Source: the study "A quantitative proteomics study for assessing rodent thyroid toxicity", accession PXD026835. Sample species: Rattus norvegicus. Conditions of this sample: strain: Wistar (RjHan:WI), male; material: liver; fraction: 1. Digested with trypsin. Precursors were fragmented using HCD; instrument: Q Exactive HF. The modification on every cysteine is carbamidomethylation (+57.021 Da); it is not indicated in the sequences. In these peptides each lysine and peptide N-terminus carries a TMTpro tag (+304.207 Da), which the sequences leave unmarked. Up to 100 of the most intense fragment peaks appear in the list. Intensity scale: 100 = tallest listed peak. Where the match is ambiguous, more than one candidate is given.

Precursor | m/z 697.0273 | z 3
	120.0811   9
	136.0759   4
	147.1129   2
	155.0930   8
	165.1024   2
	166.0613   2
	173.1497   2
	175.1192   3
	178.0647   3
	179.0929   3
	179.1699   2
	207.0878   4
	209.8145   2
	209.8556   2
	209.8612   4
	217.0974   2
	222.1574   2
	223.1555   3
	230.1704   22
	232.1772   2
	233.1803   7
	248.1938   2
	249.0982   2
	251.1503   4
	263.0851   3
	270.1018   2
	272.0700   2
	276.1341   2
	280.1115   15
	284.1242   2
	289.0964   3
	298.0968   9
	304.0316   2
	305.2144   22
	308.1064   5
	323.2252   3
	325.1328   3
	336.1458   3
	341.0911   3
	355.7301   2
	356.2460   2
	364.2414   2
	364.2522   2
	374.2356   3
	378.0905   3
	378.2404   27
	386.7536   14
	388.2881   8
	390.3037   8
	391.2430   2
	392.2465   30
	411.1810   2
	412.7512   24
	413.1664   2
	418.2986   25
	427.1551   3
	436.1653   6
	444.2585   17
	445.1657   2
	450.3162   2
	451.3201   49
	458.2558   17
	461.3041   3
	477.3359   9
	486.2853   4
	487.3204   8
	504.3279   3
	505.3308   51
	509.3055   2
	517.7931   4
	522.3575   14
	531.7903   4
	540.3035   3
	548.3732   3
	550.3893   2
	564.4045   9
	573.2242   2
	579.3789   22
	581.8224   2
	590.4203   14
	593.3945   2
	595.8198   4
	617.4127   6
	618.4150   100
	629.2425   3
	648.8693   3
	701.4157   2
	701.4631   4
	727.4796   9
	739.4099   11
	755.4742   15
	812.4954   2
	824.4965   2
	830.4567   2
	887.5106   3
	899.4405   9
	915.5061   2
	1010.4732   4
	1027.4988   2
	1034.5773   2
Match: SLLHCFQCCGAK
Probability: 0.99
Modified residues: only the fixed ones
Theoretical neutral mass: 2088.0564 Da
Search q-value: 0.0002
Organism: Rattus norvegicus
Neutral mass: 2088.060 Da
Order not shown by the fragments: none
Peak annotations:
451.3201 y1
522.3575 y2
579.3789 y3
739.4099 y4
899.4405 y5
1027.4988 y6
392.2465 b1
505.3308 b2
618.4150 b3
755.4742 b4
378.2404 b4^2
915.5061 b5
458.2558 b5^2
531.7903 b6^2
595.8198 b7^2
1010.4732 y6-NH3
487.3204 b2-H2O
364.2522 a1
477.3359 a2
590.4203 a3
727.4796 a4
887.5106 a5
223.1555 internal-LH-CO
251.1503 internal-LH
270.1018 internal-HC-CO
276.1341 internal-FQ
280.1115 internal-CF-CO
289.0964 internal-QC
298.0968 internal-HC
308.1064 internal-CF
378.0905 internal-CCG
411.1810 internal-LHC
436.1653 internal-CFQ
445.1657 internal-HCF
573.2242 internal-HCFQ
120.0811 imm. F
305.2144 intact tag